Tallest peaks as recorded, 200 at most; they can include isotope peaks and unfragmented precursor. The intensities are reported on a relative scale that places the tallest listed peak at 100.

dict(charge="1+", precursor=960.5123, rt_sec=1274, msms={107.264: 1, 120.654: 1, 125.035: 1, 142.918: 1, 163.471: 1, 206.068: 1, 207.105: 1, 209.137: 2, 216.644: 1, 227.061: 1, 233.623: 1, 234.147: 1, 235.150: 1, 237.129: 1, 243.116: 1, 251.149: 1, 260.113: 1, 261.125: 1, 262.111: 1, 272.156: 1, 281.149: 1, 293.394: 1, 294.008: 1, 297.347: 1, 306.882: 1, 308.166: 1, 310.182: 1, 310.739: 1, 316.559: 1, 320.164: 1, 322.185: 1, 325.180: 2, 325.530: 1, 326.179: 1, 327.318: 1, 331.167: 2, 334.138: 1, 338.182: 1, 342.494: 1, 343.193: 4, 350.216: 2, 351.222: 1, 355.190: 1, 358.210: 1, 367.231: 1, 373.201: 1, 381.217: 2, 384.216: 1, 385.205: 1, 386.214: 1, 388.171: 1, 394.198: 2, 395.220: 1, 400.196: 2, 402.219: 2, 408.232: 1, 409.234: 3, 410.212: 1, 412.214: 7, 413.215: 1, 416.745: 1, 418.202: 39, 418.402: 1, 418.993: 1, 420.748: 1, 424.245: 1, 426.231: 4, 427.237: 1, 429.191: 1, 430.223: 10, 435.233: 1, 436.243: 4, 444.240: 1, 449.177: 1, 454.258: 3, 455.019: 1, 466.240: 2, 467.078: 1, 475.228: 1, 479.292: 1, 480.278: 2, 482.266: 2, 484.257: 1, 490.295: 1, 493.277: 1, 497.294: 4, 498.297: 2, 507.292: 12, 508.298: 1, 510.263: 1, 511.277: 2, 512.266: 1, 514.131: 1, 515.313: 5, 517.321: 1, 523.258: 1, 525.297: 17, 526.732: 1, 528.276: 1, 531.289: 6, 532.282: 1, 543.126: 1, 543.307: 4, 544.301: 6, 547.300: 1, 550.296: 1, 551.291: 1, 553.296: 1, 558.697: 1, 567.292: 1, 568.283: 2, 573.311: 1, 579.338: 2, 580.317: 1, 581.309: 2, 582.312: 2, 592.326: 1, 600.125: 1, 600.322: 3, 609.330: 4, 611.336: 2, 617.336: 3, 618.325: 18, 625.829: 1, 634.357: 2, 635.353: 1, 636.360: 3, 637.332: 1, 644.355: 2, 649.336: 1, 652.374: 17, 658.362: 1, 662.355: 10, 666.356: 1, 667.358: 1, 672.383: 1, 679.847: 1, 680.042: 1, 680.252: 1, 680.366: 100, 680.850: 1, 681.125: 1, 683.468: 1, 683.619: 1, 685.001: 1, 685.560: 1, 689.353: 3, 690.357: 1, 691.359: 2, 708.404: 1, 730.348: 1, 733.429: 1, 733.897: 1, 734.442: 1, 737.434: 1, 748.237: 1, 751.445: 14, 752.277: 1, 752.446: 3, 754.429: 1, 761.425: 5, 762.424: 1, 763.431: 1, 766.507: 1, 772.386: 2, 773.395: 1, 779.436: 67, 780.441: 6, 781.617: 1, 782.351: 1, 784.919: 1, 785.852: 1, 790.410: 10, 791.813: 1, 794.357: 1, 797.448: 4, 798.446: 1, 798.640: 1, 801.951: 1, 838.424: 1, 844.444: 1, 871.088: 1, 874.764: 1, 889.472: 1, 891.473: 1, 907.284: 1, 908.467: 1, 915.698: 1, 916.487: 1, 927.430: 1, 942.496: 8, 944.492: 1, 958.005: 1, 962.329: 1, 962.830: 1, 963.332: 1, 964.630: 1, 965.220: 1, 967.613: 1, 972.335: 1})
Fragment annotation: y2 +VY at 281.149; y3 +H at 418.202; y4 +I at 531.289; y5 +S at 618.325; y6 +A at 689.353; y7 +T at 790.410; y8 +V at 889.472; b3 +AVT at 272.156; b4 +A at 343.193; b5 +S at 430.223; b6 +I at 543.307; b7 +H at 680.366; b8 +V at 779.436; y3-H2O at 400.196; y7-H2O at 772.386; b4-H2O at 325.180; b5-H2O at 412.214; b6-H2O at 525.297; b7-H2O at 662.355; b8-H2O at 761.425; a6 at 515.313; a7 at 652.374; a8 at 751.445; precursor-H2O at 942.496; internal HV-CO at 209.137; internal HV at 237.129; internal IH at 251.149; internal SIH-H2O at 320.164; internal SIH at 338.182; internal IHV at 350.216; internal TASI at 373.201; b4-H2O 13C at 326.179; internal IHV 13C at 351.222; b5-H2O 13C at 413.215; y6 13C at 690.357; a8 13C at 752.446; b8-H2O 13C at 762.424; b8-H2O 13C2 at 763.431; y7-H2O 13C at 773.395; b8 13C at 780.441
Peptide matches:
  AVTASIHVY [99%]
PTMs: none
Formula: C44H69N11O13
Calculated mass: 959.5076 Da
Share of listed intensity explained: 70%
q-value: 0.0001
From protein: DNA polymerase delta subunit 3 (POLD3, Q15054)
Location: 93-101
Order taken from the database: none

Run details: Taxonomy: Homo sapiens. Sample details: material: pleural effusion cells; clinical group: epithelioid malignant pleural mesothelioma; extract: HLA class I peptides (W6/32 immunoprecipitation). These are peptides measured without any protease digest. Run on Bruker Daltonics timsTOF series.